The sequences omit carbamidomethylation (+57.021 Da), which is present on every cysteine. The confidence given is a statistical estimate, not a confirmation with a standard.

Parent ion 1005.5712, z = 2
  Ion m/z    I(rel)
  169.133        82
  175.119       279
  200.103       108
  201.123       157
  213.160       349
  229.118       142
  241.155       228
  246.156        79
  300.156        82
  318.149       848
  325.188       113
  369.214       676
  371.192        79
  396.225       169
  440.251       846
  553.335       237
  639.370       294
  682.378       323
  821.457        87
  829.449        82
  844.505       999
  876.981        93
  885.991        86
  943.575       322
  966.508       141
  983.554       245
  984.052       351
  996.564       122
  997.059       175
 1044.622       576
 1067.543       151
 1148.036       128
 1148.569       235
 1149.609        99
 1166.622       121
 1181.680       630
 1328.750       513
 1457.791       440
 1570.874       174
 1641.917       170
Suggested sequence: (+26.02)-TLQALEFHTVPFQLLAR, probability 85%
Theoretical neutral mass: 2009.1098 Da | Precursor error: +9.0 ppm | Share of listed intensity explained: 72% | Backbone bonds with an ion: 11 of 16 | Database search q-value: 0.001 | Protein: Galectin-3-binding protein (LGALS3BP, Q08380) | Protein positions: 377-393 | Precursor neutral mass: 2009.128 Da | Residues the ladder does not order: T1-L2, P11-L15
Fragment annotation:
m/z 175.119: y1
m/z 200.103: int. QA
m/z 201.123: int. TV
m/z 213.160: a2
m/z 241.155: b2
m/z 246.156: y2
m/z 369.214: b3
m/z 440.251: b4
m/z 553.335: b5
m/z 682.378: b6
m/z 821.457: y14 2+
m/z 829.449: b7
m/z 844.505: y7
m/z 876.981: y15-NH3 2+
m/z 943.575: y8
m/z 966.508: b8
m/z 996.564: precursor-H2O 2+
m/z 997.059: precursor-NH3 2+
m/z 1044.622: y9
m/z 1166.622: b10
m/z 1181.680: y10
m/z 1328.750: y11
m/z 1457.791: y12
m/z 1570.874: y13
m/z 1641.917: y14

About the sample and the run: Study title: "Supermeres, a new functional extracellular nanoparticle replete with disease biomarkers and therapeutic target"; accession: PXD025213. The material is from Homo sapiens. The peptides come from proteins digested with trypsin. For these measurements the instrument was Q Exactive Plus and fragmentation was done by HCD.